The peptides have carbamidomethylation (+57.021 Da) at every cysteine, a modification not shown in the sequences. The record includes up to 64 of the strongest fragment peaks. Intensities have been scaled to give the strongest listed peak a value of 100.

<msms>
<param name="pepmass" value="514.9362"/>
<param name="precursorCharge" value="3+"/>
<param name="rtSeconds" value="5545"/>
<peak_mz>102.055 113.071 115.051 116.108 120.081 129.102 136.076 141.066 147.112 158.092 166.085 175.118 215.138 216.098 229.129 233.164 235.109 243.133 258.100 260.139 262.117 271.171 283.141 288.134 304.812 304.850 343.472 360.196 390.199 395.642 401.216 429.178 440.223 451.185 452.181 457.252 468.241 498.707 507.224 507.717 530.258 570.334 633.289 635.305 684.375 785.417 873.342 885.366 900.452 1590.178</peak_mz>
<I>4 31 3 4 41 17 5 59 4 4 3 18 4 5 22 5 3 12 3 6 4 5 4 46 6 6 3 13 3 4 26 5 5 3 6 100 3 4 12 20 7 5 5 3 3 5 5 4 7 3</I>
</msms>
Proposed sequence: (carb)-PFLELDTNLPANR
Confidence: 99%
PTMs: carbamylation on the N-terminus; Formula: C68H107N19O22; Measured neutral mass: 1541.787 Da
Peak labels:
ion	m/z
y4	457.252
b1	141.066
b2	288.134
immonium F	120.081
a1	113.071
b3	401.216
y4^2	229.129
y1	175.118
y3	360.196
internal LE	243.133
b4	530.258
y8	900.452
a2	260.139
y7	785.417
y4-17	440.223
y5	570.334
internal TN	216.098
internal LE-28	215.138
immonium E	102.055
internal PAN	283.141
y1-17	158.092
y6	684.375
internal FLE	390.199

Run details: Sample species: Homo sapiens. Conditions of this sample: material: liver tissue; method: LC-MS/MS, Q Exactive HF. The proteins had been digested by trypsin. Dissociation method: HCD.